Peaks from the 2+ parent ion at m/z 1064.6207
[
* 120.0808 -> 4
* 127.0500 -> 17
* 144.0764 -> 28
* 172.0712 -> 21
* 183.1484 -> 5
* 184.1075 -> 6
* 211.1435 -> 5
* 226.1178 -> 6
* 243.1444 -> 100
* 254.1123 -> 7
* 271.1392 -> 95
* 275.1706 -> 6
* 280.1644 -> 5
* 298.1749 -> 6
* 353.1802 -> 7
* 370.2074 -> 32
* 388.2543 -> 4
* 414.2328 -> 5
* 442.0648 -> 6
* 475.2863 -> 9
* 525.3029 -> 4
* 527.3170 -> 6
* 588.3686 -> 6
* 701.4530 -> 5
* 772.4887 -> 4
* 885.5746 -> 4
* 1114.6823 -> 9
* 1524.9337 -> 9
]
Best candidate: (+57.02)-NVVFSPLSISAALAILSLGAK
Chance of being right: 85%
Error: -1.6 ppm | Matched intensity: 88% | Order not shown by the fragments: F4-S5, P6-I9, S10-A12, G19-K21
Peak assignments:
120.0808	imm(F)
144.0764	a_1
172.0712	b_1
183.1484	int(PL-CO)
211.1435	int(PL)
243.1444	a_2
254.1123	b_2-NH3
271.1392	b_2
275.1706	y_3
280.1644	int(SPL-H2O)
298.1749	int(SPL)
353.1802	b_3-NH3
370.2074	b_3
388.2543	y_4
475.2863	y_5
588.3686	y_6
701.4530	y_7
772.4887	y_8
885.5746	y_9
1114.6823	y_12
1524.9337	y_16

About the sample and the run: The sample material stems from Rattus norvegicus. Sample details: method: nanoLC-MS/MS, data-dependent acquisition, label-free. Proteins were proteolysed with trypsin.